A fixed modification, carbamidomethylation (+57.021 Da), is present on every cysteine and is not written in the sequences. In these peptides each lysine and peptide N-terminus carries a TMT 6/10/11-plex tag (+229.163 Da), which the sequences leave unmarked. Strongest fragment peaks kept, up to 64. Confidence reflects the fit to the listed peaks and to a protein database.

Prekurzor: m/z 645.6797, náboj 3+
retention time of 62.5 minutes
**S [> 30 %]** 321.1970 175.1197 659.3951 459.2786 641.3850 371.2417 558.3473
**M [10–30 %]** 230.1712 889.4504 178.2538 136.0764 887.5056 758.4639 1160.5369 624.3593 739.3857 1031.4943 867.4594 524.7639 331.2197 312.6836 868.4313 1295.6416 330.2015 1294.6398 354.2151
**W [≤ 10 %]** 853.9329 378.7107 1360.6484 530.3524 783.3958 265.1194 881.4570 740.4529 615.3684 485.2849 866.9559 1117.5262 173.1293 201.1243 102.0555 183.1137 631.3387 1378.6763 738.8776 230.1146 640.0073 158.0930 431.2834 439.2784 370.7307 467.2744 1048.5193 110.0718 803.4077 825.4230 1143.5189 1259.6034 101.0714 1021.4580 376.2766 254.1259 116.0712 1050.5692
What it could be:
- TQVTVEYEDNRPVR, 99%
Modified residues: only the fixed ones
Monoisotopic mass: 1934.0060 Da
Error: +5.8 ppm
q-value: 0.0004
From protein: S-adenosylmethionine synthase (metK, B8FSB9)
Peaks accounted for: imm. Q 101.0714 | imm. E 102.0555 | imm. Y 136.0764 | y1-NH3+ 158.0930 | int. VT-CO 173.1293 | y1+ 175.1197 | int. VT-H2O 183.1137 | int. VT 201.1243 | tag ion 230.1712 | y5-NH3++ 312.6836 | y5++ 321.1970 | b1+ 331.2197 | y3-NH3+ 354.2151 | y3+ 371.2417 | y6++ 378.7107 | a2+ 431.2834 | b2+ 459.2786 | int. NRPV 467.2744 | y8++ 524.7639 | a3+ 530.3524 | b3+ 558.3473 | y5-NH3+ 624.3593 | precursor-NH3+++ 640.0073 | y5+ 641.3850 | b4+ 659.3951 | y12++ 738.8776 | y6-NH3+ 739.3857 | b5-H2O+ 740.4529 | b5+ 758.4639 | y7-NH3+ 868.4313 | b6+ 887.5056 | y8-NH3+ 1031.4943 | y8+ 1048.5193 | b7+ 1050.5692 | y9-NH3+ 1160.5369 | y10-NH3+ 1259.6034 | b9+ 1294.6398 | b9+ isotope 1295.6416 | y11-NH3+ 1360.6484

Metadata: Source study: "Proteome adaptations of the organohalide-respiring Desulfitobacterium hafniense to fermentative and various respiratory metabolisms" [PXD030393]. The sample originates from Desulfitobacterium hafniense DCB-2. Experimental condition: strain: DCB-2; material: cells; extract: OFF-Gel peptide fraction; fraction: 04. Enzyme used for proteolysis: trypsin. The instrument was Orbitrap Fusion Lumos, and the fragmentation method was HCD.